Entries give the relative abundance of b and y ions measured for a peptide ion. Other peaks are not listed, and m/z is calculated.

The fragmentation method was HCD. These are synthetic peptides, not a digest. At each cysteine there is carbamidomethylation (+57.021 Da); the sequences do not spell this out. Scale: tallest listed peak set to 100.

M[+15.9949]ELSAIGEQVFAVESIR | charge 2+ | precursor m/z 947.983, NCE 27
1. (175.119 | 6.0) [y1]
2. (277.085 | 33.0) [b2]
3. (288.203 | 2.0) [y2]
4. (375.235 | 10.0) [y3]
5. (390.169 | 38.0) [b3]
6. (477.201 | 8.0) [b4]
7. (504.278 | 18.0) [y4]
8. (548.238 | 16.0) [b5]
9. (603.346 | 8.0) [y5]
10. (661.323 | 14.0) [b6]
11. (674.383 | 13.0) [y6]
12. (718.344 | 3.0) [b7]
13. (809.944 | 9.0) [y15^2]
14. (821.452 | 24.0) [y7]
15. (847.387 | 3.0) [b8]
16. (920.520 | 11.0) [y8]
17. (1048.579 | 15.0) [y9]
18. (1074.514 | 2.0) [b10]
19. (1177.621 | 12.0) [y10]
20. (1234.643 | 100.0) [y11]
21. (1347.727 | 45.0) [y12]
22. (1418.764 | 16.0) [y13]
23. (1505.796 | 25.0) [y14]
24. (1618.880 | 3.0) [y15]

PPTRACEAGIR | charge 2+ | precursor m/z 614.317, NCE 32
1. (175.119 | 100.0) [y1]
2. (195.113 | 3.0) [b2]
3. (345.224 | 6.0) [y3]
4. (416.262 | 89.0) [y4]
5. (442.208 | 3.0) [b8^2]
6. (452.262 | 11.0) [b4]
7. (466.740 | 5.0) [y8^2]
8. (470.719 | 16.0) [b9^2]
9. (527.261 | 8.0) [b10^2]
10. (545.304 | 4.0) [y5]
11. (565.790 | 43.0) [y10^2]
12. (705.335 | 9.0) [y6]
13. (776.372 | 29.0) [y7]
14. (812.372 | 60.0) [b7]
15. (883.409 | 7.0) [b8]
16. (940.431 | 27.0) [b9]
17. (1053.515 | 37.0) [b10]
18. (1130.573 | 3.0) [y10]

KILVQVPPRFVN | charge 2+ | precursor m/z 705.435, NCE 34
1. (133.061 | 19.0) [y1]
2. (242.186 | 11.0) [b2]
3. (355.270 | 13.0) [b3]
4. (454.339 | 8.0) [b4]
5. (478.769 | 5.0) [y8^2]
6. (535.299 | 4.0) [y4]
7. (582.397 | 10.0) [b5]
8. (632.352 | 7.0) [y5]
9. (681.466 | 14.0) [b6]
10. (729.404 | 100.0) [y6]
11. (828.473 | 32.0) [y7]
12. (956.531 | 45.0) [y8]
13. (1055.600 | 34.0) [y9]
14. (1168.684 | 36.0) [y10]
15. (1281.768 | 4.0) [y11]

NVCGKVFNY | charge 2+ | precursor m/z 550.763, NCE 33
1. (182.081 | 100.0) [y1]
2. (214.119 | 55.0) [b2]
3. (296.124 | 18.0) [y2]
4. (364.192 | 5.0) [y6^2]
5. (374.149 | 23.0) [b3]
6. (431.171 | 3.0) [b4]
7. (443.193 | 9.0) [y3]
8. (493.742 | 5.0) [y8^2]
9. (559.266 | 4.0) [b5]
10. (658.334 | 16.0) [b6]
11. (670.356 | 5.0) [y5]
12. (727.377 | 40.0) [y6]
13. (805.403 | 15.0) [b7]
14. (887.408 | 98.0) [y7]
15. (919.445 | 8.0) [b8]

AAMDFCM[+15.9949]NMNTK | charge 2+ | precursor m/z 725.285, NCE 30
1. (143.081 | 29.0) [b2]
2. (147.113 | 26.0) [y1]
3. (248.160 | 35.0) [y2]
4. (274.122 | 8.0) [b3]
5. (362.203 | 38.0) [y3]
6. (389.149 | 45.0) [b4]
7. (457.680 | 22.0) [y7^2]
8. (493.244 | 20.0) [y4]
9. (531.214 | 33.0) [y8^2]
10. (607.287 | 34.0) [y5]
11. (654.248 | 24.0) [y10^2]
12. (754.322 | 38.0) [y6]
13. (914.353 | 100.0) [y7]
14. (1061.421 | 71.0) [y8]
15. (1176.448 | 97.0) [y9]
16. (1307.489 | 11.0) [y10]

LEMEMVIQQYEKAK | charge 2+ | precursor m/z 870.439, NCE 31
1. (147.113 | 14.0) [y1]
2. (218.150 | 19.0) [y2]
3. (243.134 | 96.0) [b2]
4. (346.245 | 23.0) [y3]
5. (374.174 | 25.0) [b3]
6. (475.287 | 16.0) [y4]
7. (503.217 | 36.0) [b4]
8. (504.280 | 2.0) [y8^2]
9. (553.814 | 3.0) [y9^2]
10. (619.334 | 14.0) [y10^2]
11. (634.258 | 22.0) [b5]
12. (638.351 | 25.0) [y5]
13. (683.855 | 15.0) [y11^2]
14. (733.326 | 29.0) [b6]
15. (749.376 | 66.0) [y12^2]
16. (766.409 | 24.0) [y6]
17. (813.897 | 16.0) [y13^2]
18. (846.410 | 8.0) [b7]
19. (894.468 | 57.0) [y7]
20. (974.469 | 3.0) [b8]
21. (1007.552 | 100.0) [y8]
22. (1102.527 | 3.0) [b9]
23. (1106.620 | 61.0) [y9]
24. (1237.661 | 51.0) [y10]
25. (1265.590 | 2.0) [b10]
26. (1366.703 | 28.0) [y11]
27. (1497.744 | 25.0) [y12]
28. (1593.765 | 3.0) [b13]

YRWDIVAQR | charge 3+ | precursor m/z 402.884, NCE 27
1. (175.119 | 11.0) [y1]
2. (187.611 | 2.0) [y3^2]
3. (237.145 | 5.0) [y4^2]
4. (303.178 | 12.0) [y2]
5. (311.143 | 11.0) [b4^2]
6. (320.172 | 4.0) [b2]
7. (367.685 | 1.0) [b5^2]
8. (374.215 | 100.0) [y3]
9. (473.283 | 53.0) [y4]
10. (506.251 | 2.0) [b3]
11. (522.291 | 2.0) [y8^2]
12. (586.367 | 3.0) [y5]
13. (621.278 | 91.0) [b4]
14. (734.362 | 46.0) [b5]
15. (833.430 | 3.0) [b6]

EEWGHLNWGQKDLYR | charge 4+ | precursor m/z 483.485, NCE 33
1. (175.119 | 25.0) [y1]
2. (259.092 | 4.0) [b2]
3. (338.182 | 30.0) [y2]
4. (347.698 | 16.0) [y5^2]
5. (411.727 | 2.0) [y6^2]
6. (440.238 | 28.0) [y7^2]
7. (451.266 | 58.0) [y3]
8. (477.249 | 61.0) [y11^3]
9. (496.257 | 93.0) [y12^3]
10. (533.277 | 29.0) [y8^2]
11. (558.283 | 21.0) [y13^3]
12. (566.293 | 100.0) [y4]
13. (586.274 | 1.0) [b14^3]
14. (590.299 | 38.0) [y9^2]
15. (646.841 | 63.0) [y10^2]
16. (694.388 | 44.0) [y5]
17. (715.370 | 11.0) [y11^2]
18. (743.881 | 24.0) [y12^2]
19. (822.447 | 12.0) [y6]
20. (879.468 | 28.0) [y7]
21. (1065.548 | 8.0) [y8]
22. (1179.591 | 7.0) [y9]
23. (1292.675 | 2.0) [y10]

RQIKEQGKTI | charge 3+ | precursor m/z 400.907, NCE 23
1. (132.102 | 20.0) [y1]
2. (233.150 | 13.3) [y2]
3. (328.198 | 20.0) [b5^2]
4. (398.251 | 26.7) [b3]
5. (418.266 | 13.3) [y4]
6. (484.785 | 100.0) [b8^2]
7. (535.309 | 53.3) [b9^2]
8. (546.325 | 6.7) [y5]
9. (675.367 | 13.3) [y6]

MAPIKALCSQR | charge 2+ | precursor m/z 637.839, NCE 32
1. (175.119 | 7.0) [y1]
2. (203.085 | 8.0) [b2]
3. (300.138 | 12.0) [b3]
4. (303.178 | 1.0) [y2]
5. (390.210 | 3.0) [y3]
6. (413.222 | 2.0) [b4]
7. (431.732 | 28.0) [y7^2]
8. (488.274 | 7.0) [y8^2]
9. (536.800 | 100.0) [y9^2]
10. (550.240 | 12.0) [y4]
11. (572.319 | 20.0) [y10^2]
12. (612.354 | 3.0) [b6]
13. (663.324 | 23.0) [y5]
14. (734.361 | 56.0) [y6]
15. (862.456 | 48.0) [y7]
16. (975.540 | 10.0) [y8]
17. (1072.593 | 19.0) [y9]
18. (1143.630 | 2.0) [y10]

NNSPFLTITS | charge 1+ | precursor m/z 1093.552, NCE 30
1. (207.098 | 11.0) [y2]
2. (229.093 | 100.0) [b2]
3. (316.125 | 77.0) [b3]
4. (320.182 | 3.0) [y3]
5. (413.178 | 14.0) [b4]
6. (421.229 | 4.0) [y4]
7. (534.313 | 5.0) [y5]
8. (560.246 | 35.0) [b5]
9. (673.330 | 28.0) [b6]
10. (774.378 | 28.0) [b7]
11. (778.435 | 33.0) [y7]
12. (865.467 | 4.0) [y8]
13. (887.462 | 10.0) [b8]
14. (988.510 | 4.0) [b9]

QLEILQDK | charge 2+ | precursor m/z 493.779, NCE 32
1. (147.113 | 18.0) [y1]
2. (242.150 | 19.0) [b2]
3. (252.145 | 4.0) [y4^2]
4. (262.140 | 50.0) [y2]
5. (371.193 | 6.0) [b3]
6. (390.198 | 35.0) [y3]
7. (484.277 | 3.0) [b4]
8. (503.282 | 100.0) [y4]
9. (616.366 | 53.0) [y5]
10. (745.409 | 72.0) [y6]
11. (840.446 | 3.0) [b7]
12. (858.493 | 12.0) [y7]

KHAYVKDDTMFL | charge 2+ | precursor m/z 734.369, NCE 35
1. (132.102 | 17.7) [y1]
2. (266.161 | 62.0) [b2]
3. (279.170 | 100.0) [y2]
4. (337.198 | 36.7) [b3]
5. (421.730 | 5.1) [b7^2]
6. (479.243 | 7.6) [b8^2]
7. (484.742 | 6.3) [y8^2]
8. (500.262 | 26.6) [b4]
9. (529.767 | 17.7) [b9^2]
10. (595.287 | 17.7) [b10^2]
11. (599.330 | 51.9) [b5]
12. (668.821 | 8.9) [b11^2]
13. (670.321 | 12.7) [y11^2]
14. (727.425 | 7.6) [b6]
15. (842.452 | 8.9) [b7]
16. (869.407 | 19.0) [y7]
17. (957.479 | 15.2) [b8]
18. (968.476 | 5.1) [y8]
19. (1058.526 | 15.2) [b9]
20. (1131.539 | 10.1) [y9]
21. (1189.567 | 22.8) [b10]
22. (1202.576 | 12.7) [y10]
23. (1336.635 | 3.8) [b11]
24. (1339.635 | 3.8) [y11]